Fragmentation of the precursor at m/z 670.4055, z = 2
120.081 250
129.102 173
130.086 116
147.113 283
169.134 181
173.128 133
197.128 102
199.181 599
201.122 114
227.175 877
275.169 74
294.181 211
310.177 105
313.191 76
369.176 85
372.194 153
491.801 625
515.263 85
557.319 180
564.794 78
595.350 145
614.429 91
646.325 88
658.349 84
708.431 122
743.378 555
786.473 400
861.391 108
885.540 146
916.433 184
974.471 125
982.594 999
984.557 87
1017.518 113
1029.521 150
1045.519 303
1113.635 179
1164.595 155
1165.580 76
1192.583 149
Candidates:
1. ILMPVGDLLIQK (prob. 0.99)
Theoretical neutral mass: 1338.7945 Da; Precursor mass error: +1.5 ppm; Source protein: Platelet glycoprotein 4 (CD36, P16671); Protein positions: 25-36; Protein's organism: Homo sapiens; Neutral mass: 1338.796 Da; Stretches of unproven order: G6-D7
Assignments:
  147.113 y1
  275.169 y2
  614.429 y5
  786.473 y7
  885.540 y8
  982.594 y9
  491.801 y9 2+
  1113.635 y10
  557.319 y10 2+
  227.175 b2
  129.102 y1-H2O
  130.086 y1-NH3
  199.181 a2
  169.134 internal-PV-CO
  197.128 internal-PV
  369.176 internal-PVGD

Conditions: Organism(s): Homo sapiens. Fragmentation: HCD.